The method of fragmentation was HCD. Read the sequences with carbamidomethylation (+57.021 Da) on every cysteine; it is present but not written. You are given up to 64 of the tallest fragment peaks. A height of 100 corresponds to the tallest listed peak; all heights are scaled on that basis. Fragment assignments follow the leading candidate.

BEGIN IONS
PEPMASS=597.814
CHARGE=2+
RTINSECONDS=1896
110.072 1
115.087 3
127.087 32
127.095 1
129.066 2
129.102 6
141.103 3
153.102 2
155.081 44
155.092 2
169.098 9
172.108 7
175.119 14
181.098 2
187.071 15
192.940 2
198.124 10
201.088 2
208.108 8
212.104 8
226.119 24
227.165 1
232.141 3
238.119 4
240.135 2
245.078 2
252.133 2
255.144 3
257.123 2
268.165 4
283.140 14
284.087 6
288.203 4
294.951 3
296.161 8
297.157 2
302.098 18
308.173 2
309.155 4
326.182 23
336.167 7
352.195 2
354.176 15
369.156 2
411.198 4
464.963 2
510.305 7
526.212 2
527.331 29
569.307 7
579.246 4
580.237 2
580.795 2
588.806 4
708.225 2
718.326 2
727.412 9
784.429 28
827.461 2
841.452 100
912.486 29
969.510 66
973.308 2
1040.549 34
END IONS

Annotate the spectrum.
175.119: y1 +R
288.203: y2 +L
527.331: y5 +PAA
727.412: y7 +EA
784.429: y8 +G
841.452: y9 +G
912.486: y10 +A
969.510: y11 +G
1040.549: y12 +A
569.307: y13^2+ +P
155.081: b2 +GP
226.119: b3 +A
283.140: b4 +G
354.176: b5 +A
411.198: b6 +G
510.305: y5-NH3
208.108: b3-H2O
336.167: b5-H2O
579.246: b8-H2O
127.087: a2
198.124: a3
255.144: a4
326.182: a5
588.806: parent-H2O^2+
129.066: int AG
141.103: int PA-CO
169.098: int PA
187.071: int GE
201.088: int EA
240.135: int APA
257.123: int AGAG
297.157: int PAGA

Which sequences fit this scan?
* GPAGAGGEAPAALR [0.99]

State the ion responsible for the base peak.
m/z 841.452: y9, the last 9 residues (GGEAPAALR), charge 1+.

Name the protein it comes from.
Exosome complex component MTR3 (EXOSC6, Q5RKV6), residues 80 to 93.

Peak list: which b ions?
b2, b3, b4, b5 and b6.